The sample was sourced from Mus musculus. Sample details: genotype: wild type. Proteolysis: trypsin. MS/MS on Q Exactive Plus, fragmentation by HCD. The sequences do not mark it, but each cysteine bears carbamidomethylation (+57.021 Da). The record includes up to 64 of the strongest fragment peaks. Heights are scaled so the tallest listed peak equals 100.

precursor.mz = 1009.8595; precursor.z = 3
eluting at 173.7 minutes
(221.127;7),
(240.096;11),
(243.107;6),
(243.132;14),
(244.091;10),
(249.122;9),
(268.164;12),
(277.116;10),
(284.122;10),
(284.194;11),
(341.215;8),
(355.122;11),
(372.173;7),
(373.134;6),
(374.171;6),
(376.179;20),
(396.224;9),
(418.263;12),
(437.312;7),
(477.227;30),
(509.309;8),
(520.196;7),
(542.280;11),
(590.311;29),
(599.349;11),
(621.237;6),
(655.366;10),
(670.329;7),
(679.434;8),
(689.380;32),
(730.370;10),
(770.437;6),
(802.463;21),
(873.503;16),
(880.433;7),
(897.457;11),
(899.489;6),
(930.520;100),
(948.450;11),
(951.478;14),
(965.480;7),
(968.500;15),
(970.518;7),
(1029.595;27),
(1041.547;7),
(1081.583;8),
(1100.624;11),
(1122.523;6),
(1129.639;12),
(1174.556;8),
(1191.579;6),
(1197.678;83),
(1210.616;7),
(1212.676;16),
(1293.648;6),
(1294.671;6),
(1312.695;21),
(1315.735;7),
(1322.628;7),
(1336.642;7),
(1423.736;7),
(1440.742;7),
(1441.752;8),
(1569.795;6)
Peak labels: 376.18 [y4], 477.23 [y5], 590.31 [y6], 689.38 [y7], 802.46 [y8], 873.50 [y9], 930.52 [y10], 1029.60 [y11], 1100.62 [y12], 1197.68 [y13], 599.35 [y13++], 1312.70 [y14], 1440.74 [y15], 1569.80 [y16], 284.19 [b3], 542.28 [b5], 655.37 [b6], 897.46 [b8], 968.50 [b9], 1081.58 [b10], 1210.62 [b11], 1294.67 [y14-H2O], 1423.74 [y15-NH3], 965.48 [y19-NH3++], 880.43 [b8-NH3], 951.48 [b9-NH3], 1293.65 [b12-H2O], 221.13 [internal TF-CO], 243.11 [internal NQ], 243.13 [internal IE], 244.09 [internal QD], 249.12 [internal TF], 268.16 [internal PAV], 277.12 [internal FE], 284.12 [internal DPA], 341.22 [internal VGAI], 355.12 [internal EQD-H2O], 372.17 [internal IEE], 373.13 [internal EQD], 396.22 [internal PAVGA], 509.31 [internal PAVGAI], 1441.75 [y15 13C]
Proposed sequence: GLIEELNQALETFEQDPAVGAIVLTGGDK, probability 99%
Chemical formula: C133H215N33O47 | Calculated monoisotopic mass: 3026.5448 Da | Matched intensity: 79% | Cleavages seen: 20 of 28 | Peptide ends: one end was not made by the enzyme